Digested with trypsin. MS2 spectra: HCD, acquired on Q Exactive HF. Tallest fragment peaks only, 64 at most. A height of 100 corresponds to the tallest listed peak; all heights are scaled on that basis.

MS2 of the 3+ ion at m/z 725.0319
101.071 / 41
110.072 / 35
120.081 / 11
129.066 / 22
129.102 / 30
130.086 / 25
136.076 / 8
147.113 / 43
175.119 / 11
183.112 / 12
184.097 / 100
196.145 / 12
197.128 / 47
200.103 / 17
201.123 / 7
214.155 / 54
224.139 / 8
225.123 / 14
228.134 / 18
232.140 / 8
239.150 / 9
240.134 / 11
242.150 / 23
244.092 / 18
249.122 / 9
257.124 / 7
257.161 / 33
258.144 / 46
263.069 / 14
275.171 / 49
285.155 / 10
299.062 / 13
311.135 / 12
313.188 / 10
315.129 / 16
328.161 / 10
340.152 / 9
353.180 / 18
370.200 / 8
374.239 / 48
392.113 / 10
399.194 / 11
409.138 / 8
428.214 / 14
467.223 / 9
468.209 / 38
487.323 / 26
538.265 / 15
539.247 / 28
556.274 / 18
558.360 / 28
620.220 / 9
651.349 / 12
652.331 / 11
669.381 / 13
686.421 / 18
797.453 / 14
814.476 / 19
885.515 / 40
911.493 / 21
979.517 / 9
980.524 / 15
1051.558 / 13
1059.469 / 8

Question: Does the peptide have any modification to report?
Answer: Yes. Modification entry: oxidation on M8 and succinylation on K10.

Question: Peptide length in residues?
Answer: Number of residues: 18.

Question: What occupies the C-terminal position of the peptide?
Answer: K (lysine).

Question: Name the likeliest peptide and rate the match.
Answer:
1) QIQDAIDM[+15.9949]EK[+100.0160]AQQALVQK (prob. 0.99)

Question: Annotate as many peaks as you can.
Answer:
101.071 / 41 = a1+
110.072 / 35 = unassigned
120.081 / 11 = unassigned
129.066 / 22 = unassigned
129.102 / 30 = y1-H2O+
130.086 / 25 = y1-NH3+
136.076 / 8 = unassigned
147.113 / 43 = y1+
175.119 / 11 = unassigned
183.112 / 12 = unassigned
184.097 / 100 = unassigned
196.145 / 12 = unassigned
197.128 / 47 = unassigned
200.103 / 17 = internal AQ
201.123 / 7 = unassigned
214.155 / 54 = a2+
224.139 / 8 = b2-H2O+
225.123 / 14 = b2-NH3+
228.134 / 18 = internal VQ
232.140 / 8 = unassigned
239.150 / 9 = unassigned
240.134 / 11 = unassigned
242.150 / 23 = b2+
244.092 / 18 = internal QD
249.122 / 9 = unassigned
257.124 / 7 = internal QQ
257.161 / 33 = y2-H2O+
258.144 / 46 = y2-NH3+
263.069 / 14 = internal DM[+15.9949]
275.171 / 49 = y2+
285.155 / 10 = unassigned
299.062 / 13 = unassigned
311.135 / 12 = unassigned
313.188 / 10 = internal QAL
315.129 / 16 = internal QDA
328.161 / 10 = internal AQQ
340.152 / 9 = unassigned
353.180 / 18 = b3-NH3+
370.200 / 8 = unassigned
374.239 / 48 = y3+
392.113 / 10 = internal DM[+15.9949]E
399.194 / 11 = unassigned
409.138 / 8 = unassigned
428.214 / 14 = internal K[+100.0160]AQ
467.223 / 9 = b4-H2O+
468.209 / 38 = b4-NH3+
487.323 / 26 = y4+
538.265 / 15 = b5-H2O+
539.247 / 28 = b5-NH3+
556.274 / 18 = b5+
558.360 / 28 = y5+
620.220 / 9 = internal DM[+15.9949]EK[+100.0160]
651.349 / 12 = b6-H2O+
652.331 / 11 = b6-NH3+
669.381 / 13 = unassigned
686.421 / 18 = y6+
797.453 / 14 = y7-NH3+
814.476 / 19 = y7+
885.515 / 40 = y8+
911.493 / 21 = unassigned
979.517 / 9 = unassigned
980.524 / 15 = unassigned
1051.558 / 13 = unassigned
1059.469 / 8 = unassigned